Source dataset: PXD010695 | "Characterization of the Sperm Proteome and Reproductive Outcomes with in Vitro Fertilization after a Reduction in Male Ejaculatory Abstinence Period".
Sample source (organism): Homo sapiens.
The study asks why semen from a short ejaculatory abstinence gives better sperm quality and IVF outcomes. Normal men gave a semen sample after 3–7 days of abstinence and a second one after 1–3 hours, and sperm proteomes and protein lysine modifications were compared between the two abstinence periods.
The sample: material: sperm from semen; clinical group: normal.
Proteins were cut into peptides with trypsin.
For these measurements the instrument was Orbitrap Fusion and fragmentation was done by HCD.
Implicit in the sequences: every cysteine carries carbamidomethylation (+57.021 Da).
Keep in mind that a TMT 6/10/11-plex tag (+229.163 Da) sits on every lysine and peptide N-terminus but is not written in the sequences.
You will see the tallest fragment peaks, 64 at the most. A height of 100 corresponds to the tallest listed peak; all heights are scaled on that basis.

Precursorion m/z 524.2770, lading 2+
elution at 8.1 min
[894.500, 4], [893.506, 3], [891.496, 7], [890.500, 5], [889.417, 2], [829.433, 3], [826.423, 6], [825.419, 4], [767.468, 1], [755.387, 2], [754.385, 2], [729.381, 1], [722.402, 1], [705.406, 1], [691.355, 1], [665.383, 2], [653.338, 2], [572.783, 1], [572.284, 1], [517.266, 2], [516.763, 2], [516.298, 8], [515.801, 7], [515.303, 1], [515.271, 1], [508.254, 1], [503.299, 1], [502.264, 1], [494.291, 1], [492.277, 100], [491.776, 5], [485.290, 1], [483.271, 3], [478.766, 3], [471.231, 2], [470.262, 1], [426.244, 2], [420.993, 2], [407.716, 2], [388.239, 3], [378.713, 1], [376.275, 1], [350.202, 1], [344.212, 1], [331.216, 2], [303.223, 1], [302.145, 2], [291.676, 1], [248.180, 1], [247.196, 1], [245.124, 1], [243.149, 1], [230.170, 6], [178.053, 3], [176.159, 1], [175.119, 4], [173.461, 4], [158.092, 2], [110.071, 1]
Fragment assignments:
y1 175.119
b1 331.216
b2 388.239
b3 485.290
b5 729.381
y1-NH3 158.092
y2-NH3 245.124
y3-NH3 302.145
y7-CH4SO 653.338
b5-CH4SO 665.383
b6-CH4SO 722.402
a1 303.223
precursor-CH4SO++ 492.277
precursor-H2O++ 515.271
intact tag 230.170
Proposed peptide: TGPPM(ox)GSR, 90%
Modified residues: oxidation on M5
Mass error: +1.2 ppm
Matched intensity: 55%
Taxon: Homo sapiens
Neutral mass: 1046.539 Da
Order not fixed by the main ion series: P4-M5, G6-S7